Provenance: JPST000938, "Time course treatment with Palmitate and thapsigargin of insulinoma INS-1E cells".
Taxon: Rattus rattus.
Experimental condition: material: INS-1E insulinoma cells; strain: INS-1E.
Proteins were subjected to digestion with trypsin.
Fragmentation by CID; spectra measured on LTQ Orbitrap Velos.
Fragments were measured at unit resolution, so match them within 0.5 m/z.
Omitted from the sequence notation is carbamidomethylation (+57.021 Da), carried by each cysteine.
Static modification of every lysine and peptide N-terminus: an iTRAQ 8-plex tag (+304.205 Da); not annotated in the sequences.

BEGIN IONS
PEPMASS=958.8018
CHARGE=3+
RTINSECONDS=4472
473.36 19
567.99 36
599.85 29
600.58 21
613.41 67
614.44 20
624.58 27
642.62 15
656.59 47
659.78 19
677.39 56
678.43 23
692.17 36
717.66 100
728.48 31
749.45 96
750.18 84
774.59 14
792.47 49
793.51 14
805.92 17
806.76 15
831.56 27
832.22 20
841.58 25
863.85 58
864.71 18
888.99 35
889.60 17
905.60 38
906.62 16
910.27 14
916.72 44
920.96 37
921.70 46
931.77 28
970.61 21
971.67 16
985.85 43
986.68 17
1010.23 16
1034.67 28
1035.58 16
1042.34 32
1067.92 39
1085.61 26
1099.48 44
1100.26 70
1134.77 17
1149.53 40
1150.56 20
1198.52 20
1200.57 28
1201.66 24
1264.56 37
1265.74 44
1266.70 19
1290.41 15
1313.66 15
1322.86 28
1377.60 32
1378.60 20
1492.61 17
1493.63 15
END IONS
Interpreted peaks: [(473.36, "y5"), (677.39, "y7 +GM[+15.9949]"), (792.47, "y8 +D"), (905.60, "y9 +L"), (1034.67, "y10 +E"), (1149.53, "y11 +D"), (1264.56, "y12 +D"), (1377.60, "y13 +L"), (1492.61, "y14 +D"), (1198.52, "b7"), (599.85, "b7++"), (656.59, "b8++ +L"), (692.17, "b9++ +A"), (749.45, "b10++ +D"), (805.92, "b11++ +L"), (863.85, "b12++ +D"), (920.96, "b13++ +D"), (985.85, "b14++ +E"), (1042.34, "b15++ +L"), (1099.48, "b16++ +D"), (1265.74, "b20++"), (678.43, "y7 isotope"), (793.51, "y8 isotope"), (906.62, "y9 isotope"), (1035.58, "y10 isotope"), (1150.56, "y11 isotope"), (1378.60, "y13 isotope"), (1493.63, "y14 isotope")]
Proposed peptide: VREM[+15.9949]FSQLADLDDELDGM[+15.9949]GAIGR
How sure: 99%
Modifications: oxidation on M4 and oxidation on M18; Formula: C113[13C]7H196N33[15N]O43S2; Precursor error: -0.2 ppm; Share of listed intensity explained: 47%; Stretches of unproven order: V1-Q7, G17-M18, G19-A20, I21-R23